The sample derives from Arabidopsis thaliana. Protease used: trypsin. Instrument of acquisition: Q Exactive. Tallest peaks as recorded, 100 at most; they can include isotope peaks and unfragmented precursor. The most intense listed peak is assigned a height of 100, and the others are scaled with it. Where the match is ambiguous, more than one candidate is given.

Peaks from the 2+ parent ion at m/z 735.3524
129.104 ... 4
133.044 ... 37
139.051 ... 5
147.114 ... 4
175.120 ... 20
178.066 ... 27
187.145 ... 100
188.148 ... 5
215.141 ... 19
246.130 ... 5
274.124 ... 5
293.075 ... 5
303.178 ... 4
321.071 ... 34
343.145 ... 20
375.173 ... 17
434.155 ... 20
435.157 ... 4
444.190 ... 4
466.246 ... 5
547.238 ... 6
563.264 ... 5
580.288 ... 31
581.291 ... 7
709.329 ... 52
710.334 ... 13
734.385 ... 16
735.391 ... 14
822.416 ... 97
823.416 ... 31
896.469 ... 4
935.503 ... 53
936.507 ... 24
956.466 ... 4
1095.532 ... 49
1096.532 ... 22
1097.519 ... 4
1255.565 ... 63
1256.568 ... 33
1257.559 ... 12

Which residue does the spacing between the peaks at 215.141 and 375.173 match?
Here the gap is 160.032, a match for cysteine (C) with carbamidomethylation with its residue mass of 160.031.

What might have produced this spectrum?
#1 TIC[+57.0215]C[+57.0215]ILENYQR (99%)

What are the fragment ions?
[(133.044, "Imm-C(cam)"), (175.120, "y1"), (187.145, "a2"), (188.148, "a2 isotope"), (215.141, "b2"), (246.130, "IC[+57.0215]-CO internal"), (274.124, "IC[+57.0215] internal"), (293.075, "C[+57.0215]C[+57.0215]-CO internal"), (303.178, "y2"), (321.071, "C[+57.0215]C[+57.0215] internal"), (375.173, "b3"), (434.155, "IC[+57.0215]C[+57.0215] internal"), (435.157, "IC[+57.0215]C[+57.0215] internal isotope"), (466.246, "y3"), (547.238, "IC[+57.0215]C[+57.0215]I internal"), (563.264, "y4-NH3"), (580.288, "y4"), (581.291, "y4 isotope"), (709.329, "y5"), (710.334, "y5 isotope"), (822.416, "y6"), (823.416, "y6 isotope"), (935.503, "y7"), (936.507, "y7 isotope"), (1095.532, "y8"), (1096.532, "y8 isotope"), (1255.565, "y9"), (1256.568, "y9 isotope")]

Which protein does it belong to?
Serine--tRNA ligase, cytoplasmic (At5g27470, Q39230), residues 403 to 413 (other genes whose proteins hold it: 1).